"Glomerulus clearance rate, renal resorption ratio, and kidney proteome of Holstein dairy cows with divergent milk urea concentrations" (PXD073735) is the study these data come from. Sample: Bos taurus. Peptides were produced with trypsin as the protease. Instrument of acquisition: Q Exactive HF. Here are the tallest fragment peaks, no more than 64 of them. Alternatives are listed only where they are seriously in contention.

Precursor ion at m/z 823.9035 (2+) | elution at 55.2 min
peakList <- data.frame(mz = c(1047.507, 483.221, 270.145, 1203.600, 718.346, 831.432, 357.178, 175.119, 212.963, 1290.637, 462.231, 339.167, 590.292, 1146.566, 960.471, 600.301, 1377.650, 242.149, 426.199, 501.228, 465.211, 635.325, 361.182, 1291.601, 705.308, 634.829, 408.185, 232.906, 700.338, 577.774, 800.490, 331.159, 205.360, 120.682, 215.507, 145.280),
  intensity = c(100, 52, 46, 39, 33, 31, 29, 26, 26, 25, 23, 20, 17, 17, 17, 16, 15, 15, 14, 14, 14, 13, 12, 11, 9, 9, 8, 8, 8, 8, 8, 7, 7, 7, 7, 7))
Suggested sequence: (+27.99)-QLSSGVSEIQQTADR (90%)
Modified residues: formylation on the N-terminus
Chemical formula: C66H111N21O28
Error: +1.0 ppm
Intensity explained: 80%
Species: Bos taurus
Order taken from the database: Q1-L2, A13-D14
Annotated peaks: 175.119 y1, 361.182 y3, 462.231 y4, 590.292 y5, 718.346 y6, 831.432 y7, 960.471 y8, 1047.507 y9, 1146.566 y10, 1203.600 y11, 1290.637 y12, 1377.650 y13, 270.145 b2, 357.178 b3, 501.228 b5, 600.301 b6, 700.338 y6-H2O, 339.167 b3-H2O, 426.199 b4-H2O, 483.221 b5-H2O, 242.149 a2, 331.159 int. SSGV